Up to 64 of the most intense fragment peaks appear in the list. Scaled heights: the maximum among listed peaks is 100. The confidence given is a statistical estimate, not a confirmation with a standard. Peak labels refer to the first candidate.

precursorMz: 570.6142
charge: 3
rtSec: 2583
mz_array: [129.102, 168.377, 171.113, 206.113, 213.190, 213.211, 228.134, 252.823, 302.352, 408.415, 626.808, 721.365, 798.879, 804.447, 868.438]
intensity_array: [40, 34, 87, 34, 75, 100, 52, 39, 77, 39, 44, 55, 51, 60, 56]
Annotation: b2 at 171.113; b3 at 228.134; y11++ at 626.808; y6 at 721.365; y15++ at 798.879; y7 at 868.438
Sequences that fit:
1. LGGETGAQQFSSPM(ox)KR | very likely
Calculated monoisotopic mass: 1708.8203 Da
Precursor error: +0.3 ppm
Share of listed intensity explained: 41%
Bonds covered: 6 of 15
Taxon: Saccharomyces cerevisiae
Measured neutral mass: 1708.821 Da
Residues the ladder does not order: E4-T5, G6-Q9, S11-R16

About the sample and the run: Taxon: Saccharomyces cerevisiae. Experimental condition: material: isolated mitochondria; extract: digitonin-solubilised protein complexes, blue native gel slice; fraction: gel slice 113. The proteins had been digested by trypsin. The measurements were made on Orbitrap Exploris 480.